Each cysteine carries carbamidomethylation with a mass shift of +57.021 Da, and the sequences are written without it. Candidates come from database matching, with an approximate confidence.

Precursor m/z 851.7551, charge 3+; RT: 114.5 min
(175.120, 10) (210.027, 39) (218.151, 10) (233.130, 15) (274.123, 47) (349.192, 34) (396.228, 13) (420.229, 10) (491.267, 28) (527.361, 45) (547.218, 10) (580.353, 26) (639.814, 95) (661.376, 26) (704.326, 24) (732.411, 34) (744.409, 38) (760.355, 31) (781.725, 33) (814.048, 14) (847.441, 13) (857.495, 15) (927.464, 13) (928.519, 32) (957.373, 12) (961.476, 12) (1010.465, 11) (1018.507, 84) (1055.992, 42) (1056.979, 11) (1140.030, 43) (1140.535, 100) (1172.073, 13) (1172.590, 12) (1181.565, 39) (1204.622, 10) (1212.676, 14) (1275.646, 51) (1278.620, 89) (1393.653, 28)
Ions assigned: y2 (218.151), y4 (420.229), y5 (491.267), y9 (847.441), y10 (961.476), y11 (1018.507), y12 (1181.565), y13 (1278.620), y13++ (639.814), y14 (1393.653), b3 (349.192), b8 (744.409), b9 (857.495), b10 (928.519), b13 (1275.646), internal-AAM (274.123), internal-PGAAV (396.228)
Best hit: GYKPGAAVLATMDPYGNEAGVAAMAK, probability 99%
Theoretical neutral mass: 2552.2403 Da
Backbone bonds with an ion: 13 of 25
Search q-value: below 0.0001

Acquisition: Proteins were proteolysed with trypsin. The peptides were measured on Q Exactive.